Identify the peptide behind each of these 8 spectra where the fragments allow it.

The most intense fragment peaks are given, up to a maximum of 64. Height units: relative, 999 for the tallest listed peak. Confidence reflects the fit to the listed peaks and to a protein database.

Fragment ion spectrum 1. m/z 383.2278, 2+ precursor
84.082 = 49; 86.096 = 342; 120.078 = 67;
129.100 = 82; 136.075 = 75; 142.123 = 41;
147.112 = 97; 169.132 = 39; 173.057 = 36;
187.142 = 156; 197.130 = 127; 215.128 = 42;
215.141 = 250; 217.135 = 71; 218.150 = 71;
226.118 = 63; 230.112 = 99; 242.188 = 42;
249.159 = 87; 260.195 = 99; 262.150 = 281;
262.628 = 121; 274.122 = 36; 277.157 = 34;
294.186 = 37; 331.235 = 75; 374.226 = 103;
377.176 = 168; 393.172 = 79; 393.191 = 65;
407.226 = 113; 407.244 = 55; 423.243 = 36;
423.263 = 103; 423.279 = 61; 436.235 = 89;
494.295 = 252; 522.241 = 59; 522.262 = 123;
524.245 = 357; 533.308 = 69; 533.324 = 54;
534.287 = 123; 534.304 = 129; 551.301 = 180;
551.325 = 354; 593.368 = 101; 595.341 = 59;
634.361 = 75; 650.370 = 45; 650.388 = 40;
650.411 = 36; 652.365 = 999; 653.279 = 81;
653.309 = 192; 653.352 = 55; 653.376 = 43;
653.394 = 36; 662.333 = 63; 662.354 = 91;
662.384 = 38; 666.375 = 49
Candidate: LYSALAK
Probability correct: 0.40
Labelled peaks: {"84.082": "imm K-17", "86.096": "imm L/I", "136.075": "imm Y", "147.112": "y1", "218.150": "y2", "249.159": "a2", "277.157": "b2", "331.235": "y3", "374.226": "parent-18^2", "634.361": "y6-18", "652.365": "y6"}

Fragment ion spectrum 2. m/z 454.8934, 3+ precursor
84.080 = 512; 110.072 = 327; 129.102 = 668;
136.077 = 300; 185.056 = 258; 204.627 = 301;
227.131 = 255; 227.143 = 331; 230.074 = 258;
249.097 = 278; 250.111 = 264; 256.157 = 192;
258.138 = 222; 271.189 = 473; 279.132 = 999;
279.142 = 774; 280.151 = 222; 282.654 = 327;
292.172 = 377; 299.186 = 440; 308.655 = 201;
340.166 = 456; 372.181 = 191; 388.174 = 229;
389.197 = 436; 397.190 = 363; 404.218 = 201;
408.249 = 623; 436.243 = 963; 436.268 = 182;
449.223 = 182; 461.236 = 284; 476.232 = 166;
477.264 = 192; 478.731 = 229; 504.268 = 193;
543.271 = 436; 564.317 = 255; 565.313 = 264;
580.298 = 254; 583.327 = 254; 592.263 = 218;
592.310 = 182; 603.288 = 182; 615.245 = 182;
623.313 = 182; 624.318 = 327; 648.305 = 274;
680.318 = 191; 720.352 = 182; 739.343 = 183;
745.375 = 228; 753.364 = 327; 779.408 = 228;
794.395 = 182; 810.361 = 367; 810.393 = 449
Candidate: none found

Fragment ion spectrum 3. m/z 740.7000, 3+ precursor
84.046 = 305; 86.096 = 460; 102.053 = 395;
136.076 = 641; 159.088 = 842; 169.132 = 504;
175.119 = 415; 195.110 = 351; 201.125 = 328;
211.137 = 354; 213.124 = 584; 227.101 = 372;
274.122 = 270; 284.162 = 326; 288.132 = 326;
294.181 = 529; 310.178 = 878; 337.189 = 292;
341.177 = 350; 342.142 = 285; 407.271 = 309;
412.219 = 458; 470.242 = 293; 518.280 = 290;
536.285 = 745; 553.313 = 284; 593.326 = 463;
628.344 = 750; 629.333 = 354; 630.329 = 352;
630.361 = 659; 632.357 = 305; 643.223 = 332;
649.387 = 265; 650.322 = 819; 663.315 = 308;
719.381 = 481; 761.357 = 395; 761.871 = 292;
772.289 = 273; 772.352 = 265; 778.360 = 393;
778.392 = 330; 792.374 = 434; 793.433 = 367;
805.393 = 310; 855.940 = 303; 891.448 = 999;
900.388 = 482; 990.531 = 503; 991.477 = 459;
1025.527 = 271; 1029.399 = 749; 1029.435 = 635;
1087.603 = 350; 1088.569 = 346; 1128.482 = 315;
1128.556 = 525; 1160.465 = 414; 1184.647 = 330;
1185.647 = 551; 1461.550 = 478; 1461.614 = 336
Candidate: no confident match

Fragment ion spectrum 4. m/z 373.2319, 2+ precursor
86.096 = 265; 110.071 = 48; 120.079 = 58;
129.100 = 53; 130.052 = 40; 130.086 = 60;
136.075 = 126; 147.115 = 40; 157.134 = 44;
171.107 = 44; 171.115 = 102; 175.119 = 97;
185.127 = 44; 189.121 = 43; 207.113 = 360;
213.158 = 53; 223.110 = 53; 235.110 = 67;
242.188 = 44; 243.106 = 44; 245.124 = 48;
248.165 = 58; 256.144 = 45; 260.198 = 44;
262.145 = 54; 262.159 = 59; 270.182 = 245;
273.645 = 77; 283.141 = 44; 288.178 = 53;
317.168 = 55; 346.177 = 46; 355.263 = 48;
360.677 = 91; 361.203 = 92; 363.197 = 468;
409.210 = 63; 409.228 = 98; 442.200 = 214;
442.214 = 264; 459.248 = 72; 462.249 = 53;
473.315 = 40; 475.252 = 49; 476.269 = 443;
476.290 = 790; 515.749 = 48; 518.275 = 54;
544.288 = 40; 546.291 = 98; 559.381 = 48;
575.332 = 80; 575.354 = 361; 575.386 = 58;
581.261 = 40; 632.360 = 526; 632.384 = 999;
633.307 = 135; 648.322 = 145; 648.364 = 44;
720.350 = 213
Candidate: LGVLTSR
Probability correct: 0.65
Labelled peaks: {"86.096": "imm L/I", "171.115": "b2", "175.119": "y1", "242.188": "a3", "245.124": "y2-17", "270.182": "b3", "288.178": "y5^2", "346.177": "y3-17", "363.197": "y3", "459.248": "y4-17", "476.290": "y4", "575.354": "y5", "632.384": "y6"}

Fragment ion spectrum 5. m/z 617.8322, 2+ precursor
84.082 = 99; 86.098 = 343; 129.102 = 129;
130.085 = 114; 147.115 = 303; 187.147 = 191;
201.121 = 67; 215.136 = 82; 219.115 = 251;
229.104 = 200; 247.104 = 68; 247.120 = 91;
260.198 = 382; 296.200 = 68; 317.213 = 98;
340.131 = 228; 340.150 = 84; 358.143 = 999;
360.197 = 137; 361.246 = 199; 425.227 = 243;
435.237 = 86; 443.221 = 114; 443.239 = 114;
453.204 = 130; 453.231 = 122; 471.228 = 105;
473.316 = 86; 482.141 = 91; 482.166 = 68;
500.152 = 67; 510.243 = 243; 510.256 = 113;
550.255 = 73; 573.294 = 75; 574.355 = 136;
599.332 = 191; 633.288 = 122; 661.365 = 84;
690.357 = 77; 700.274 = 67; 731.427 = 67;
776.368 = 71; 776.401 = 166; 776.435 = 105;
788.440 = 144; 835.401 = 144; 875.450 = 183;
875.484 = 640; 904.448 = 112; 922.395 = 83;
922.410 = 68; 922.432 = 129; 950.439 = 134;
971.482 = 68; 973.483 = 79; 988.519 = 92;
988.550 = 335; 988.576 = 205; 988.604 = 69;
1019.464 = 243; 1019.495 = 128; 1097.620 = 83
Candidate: M(ox)VLSGVDTVLGK
Probability correct: 0.70
Labelled peaks: {"84.082": "imm K-17", "86.098": "imm L/I", "129.102": "y1-18", "130.085": "y1-17", "147.115": "y1", "219.115": "a2", "229.104": "b2-18", "296.200": "b3-64", "317.213": "y3", "360.197": "b3", "731.427": "y7", "788.440": "y8", "875.484": "y9", "988.576": "y10"}

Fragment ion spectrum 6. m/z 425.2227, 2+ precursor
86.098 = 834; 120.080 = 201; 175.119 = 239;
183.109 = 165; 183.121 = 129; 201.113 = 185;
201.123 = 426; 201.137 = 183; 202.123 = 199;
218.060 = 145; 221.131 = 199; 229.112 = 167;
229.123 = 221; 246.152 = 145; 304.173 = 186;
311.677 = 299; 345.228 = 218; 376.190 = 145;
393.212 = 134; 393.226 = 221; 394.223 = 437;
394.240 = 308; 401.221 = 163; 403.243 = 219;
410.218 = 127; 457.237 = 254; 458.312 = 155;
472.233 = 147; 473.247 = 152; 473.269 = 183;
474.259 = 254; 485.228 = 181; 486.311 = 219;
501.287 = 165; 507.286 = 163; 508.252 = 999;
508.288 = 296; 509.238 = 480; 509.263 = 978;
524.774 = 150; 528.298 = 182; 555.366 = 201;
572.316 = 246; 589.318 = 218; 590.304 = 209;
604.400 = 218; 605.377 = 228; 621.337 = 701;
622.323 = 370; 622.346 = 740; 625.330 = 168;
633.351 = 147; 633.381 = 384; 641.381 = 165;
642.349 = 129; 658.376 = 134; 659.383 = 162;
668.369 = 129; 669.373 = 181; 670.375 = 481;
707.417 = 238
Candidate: EVIDFAR
Probability correct: 0.45
Labelled peaks: {"86.098": "imm L/I", "120.080": "imm F", "175.119": "y1", "201.123": "a2", "246.152": "y2", "376.190": "int IDF", "393.226": "y3", "457.237": "b4", "508.252": "y4", "621.337": "y5"}

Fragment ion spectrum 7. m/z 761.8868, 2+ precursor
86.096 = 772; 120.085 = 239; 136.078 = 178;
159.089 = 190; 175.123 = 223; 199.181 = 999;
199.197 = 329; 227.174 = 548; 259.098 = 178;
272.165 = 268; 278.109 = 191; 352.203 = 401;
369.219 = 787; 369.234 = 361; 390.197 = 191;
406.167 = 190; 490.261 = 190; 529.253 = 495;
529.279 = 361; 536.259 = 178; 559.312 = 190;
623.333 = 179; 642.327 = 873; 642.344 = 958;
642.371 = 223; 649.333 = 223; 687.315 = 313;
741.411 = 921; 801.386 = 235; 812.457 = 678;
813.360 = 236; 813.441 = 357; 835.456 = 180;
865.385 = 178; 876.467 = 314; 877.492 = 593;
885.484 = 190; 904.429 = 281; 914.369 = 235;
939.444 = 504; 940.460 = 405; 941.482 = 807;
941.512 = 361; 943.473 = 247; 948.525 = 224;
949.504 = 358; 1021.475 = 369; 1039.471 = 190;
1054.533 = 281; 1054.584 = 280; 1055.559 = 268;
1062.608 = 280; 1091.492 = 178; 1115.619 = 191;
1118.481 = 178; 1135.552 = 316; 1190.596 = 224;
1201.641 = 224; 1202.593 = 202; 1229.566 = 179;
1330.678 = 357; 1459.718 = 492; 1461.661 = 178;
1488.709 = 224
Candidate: unknown

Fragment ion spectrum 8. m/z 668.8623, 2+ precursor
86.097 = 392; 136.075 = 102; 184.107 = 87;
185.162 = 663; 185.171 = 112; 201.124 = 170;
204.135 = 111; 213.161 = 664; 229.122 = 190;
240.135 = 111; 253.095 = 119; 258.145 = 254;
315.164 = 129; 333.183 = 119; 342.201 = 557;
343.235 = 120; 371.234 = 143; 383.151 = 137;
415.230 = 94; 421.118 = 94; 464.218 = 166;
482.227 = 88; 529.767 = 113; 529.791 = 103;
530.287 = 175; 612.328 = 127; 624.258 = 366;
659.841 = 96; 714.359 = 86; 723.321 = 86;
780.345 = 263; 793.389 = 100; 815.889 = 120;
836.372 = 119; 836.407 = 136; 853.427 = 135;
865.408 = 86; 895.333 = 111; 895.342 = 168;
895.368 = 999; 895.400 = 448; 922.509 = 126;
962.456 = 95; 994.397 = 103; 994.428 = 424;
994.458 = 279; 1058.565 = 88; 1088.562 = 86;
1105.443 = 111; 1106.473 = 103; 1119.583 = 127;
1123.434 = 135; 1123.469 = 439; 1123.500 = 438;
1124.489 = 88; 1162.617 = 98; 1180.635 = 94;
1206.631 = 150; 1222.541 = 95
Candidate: not identified

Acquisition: Taxon: Homo sapiens. Tryptic peptides from 4 µg cell lysate, injected onto 2 m monolithic silica C18 capillary column (100 µm i.d.), 8 h gradient at 500 nL/min, TripleTOF 5600. The enzyme used for digestion was trypsin. The experiment used TripleTOF 5600 as its mass spectrometer.